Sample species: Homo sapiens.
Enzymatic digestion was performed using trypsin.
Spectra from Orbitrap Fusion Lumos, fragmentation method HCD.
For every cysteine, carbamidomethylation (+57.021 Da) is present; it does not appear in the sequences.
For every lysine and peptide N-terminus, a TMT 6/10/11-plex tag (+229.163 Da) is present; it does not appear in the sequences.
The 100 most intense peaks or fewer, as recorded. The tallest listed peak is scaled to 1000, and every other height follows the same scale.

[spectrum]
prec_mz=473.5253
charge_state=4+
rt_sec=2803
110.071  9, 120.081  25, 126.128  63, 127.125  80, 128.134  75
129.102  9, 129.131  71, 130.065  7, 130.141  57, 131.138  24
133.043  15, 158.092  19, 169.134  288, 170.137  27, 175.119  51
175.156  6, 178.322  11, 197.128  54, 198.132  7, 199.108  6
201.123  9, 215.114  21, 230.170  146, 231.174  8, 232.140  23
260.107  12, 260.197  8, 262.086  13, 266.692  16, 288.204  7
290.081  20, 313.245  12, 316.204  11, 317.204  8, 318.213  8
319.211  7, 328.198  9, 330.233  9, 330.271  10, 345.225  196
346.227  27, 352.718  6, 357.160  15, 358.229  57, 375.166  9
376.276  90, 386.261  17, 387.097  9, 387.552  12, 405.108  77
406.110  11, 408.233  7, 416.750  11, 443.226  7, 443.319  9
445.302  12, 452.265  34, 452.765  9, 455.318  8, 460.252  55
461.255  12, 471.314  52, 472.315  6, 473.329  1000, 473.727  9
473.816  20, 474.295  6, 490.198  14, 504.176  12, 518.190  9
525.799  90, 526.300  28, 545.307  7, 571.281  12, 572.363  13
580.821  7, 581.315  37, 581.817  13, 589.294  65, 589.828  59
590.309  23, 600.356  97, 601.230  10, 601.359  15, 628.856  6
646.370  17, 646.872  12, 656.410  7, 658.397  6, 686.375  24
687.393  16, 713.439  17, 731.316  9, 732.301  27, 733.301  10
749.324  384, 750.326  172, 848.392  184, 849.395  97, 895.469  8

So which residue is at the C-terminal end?
Lysine, i.e. K.

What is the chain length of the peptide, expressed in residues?
12 amino acid residues.

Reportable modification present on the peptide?
Modifications to report: none.

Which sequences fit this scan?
{"QIEIQFAQGDRK": 0.99}

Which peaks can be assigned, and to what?
120.081 imm(F), 126.128 reporter ion, 127.125 reporter ion, 128.134 reporter ion, 129.131 reporter ion, 130.141 reporter ion, 131.138 reporter ion, 230.170 whole tag, 231.174 whole tag isotope, 266.692 y2++, 330.233 a1, 352.718 y4++, 358.229 b1, 376.276 y1, 408.233 y5-NH3++, 416.750 y5++, 443.319 a2, 452.265 y6++, 452.765 y6++ isotope, 460.252 int IQFA, 461.255 int IQFA isotope, 471.314 b2, 472.315 b2 isotope, 525.799 y7++, 526.300 y7++ isotope, 572.363 a3, 580.821 y8-H2O++, 581.315 y8-NH3++, 581.817 y8-NH3++ isotope, 589.828 y8++, 600.356 b3, 601.359 b3 isotope, 646.370 y9++, 646.872 y9++ isotope, 687.393 y4-NH3, 713.439 b4

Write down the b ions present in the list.
b1, b2, b3 and b4.